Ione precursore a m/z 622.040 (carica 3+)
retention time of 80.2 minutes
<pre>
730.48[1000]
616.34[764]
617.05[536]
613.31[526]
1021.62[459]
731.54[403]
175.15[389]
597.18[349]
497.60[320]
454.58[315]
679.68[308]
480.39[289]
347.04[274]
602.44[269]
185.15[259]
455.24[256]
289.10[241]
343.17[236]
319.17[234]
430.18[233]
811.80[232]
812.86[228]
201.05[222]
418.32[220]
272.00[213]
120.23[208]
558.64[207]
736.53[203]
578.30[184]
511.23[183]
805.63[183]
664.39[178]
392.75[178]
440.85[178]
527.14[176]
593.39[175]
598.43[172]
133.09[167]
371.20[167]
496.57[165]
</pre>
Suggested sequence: ILREIEGPLIGAALAATR
Estimated probability: 90%
Mods: none | Chemical formula: C83H146N24O24 | Calculated monoisotopic mass: 1863.0942 Da | Share of listed intensity explained: 34% | Bond coverage: 5 of 17 | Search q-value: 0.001 | Protein: DNA-binding transcriptional regulator NtrC (glnG, A0A1S1P8H2) | Location: 440-457 | Protein's organism: Methylorubrum extorquens | Neutral mass: 1863.098 Da | Order taken from the database: I1-L9, G11-A12, A13-L14, A15-T17
Marked peaks:
ion	m/z
y1	175.15
y4	418.32
b9²⁺	511.23
y6	602.44
prec-H2O³⁺	616.34
y8	730.48
y8 iso1	731.54
b6-H2O	736.53
b9	1021.62

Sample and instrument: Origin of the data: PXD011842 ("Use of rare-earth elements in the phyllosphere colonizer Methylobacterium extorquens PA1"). Biological source: Methylorubrum extorquens PA1. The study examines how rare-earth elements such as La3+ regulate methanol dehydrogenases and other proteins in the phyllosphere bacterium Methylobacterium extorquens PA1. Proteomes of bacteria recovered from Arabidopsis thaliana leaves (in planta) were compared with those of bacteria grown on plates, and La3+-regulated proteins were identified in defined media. Sample conditions: strain: PA1; material: bacterial cells; setting: in planta (Arabidopsis thaliana phyllosphere). Digested with trypsin. Recorded with HCD fragmentation (instrument: Orbitrap Fusion). The fragment scans are low resolution (about ±0.5 m/z).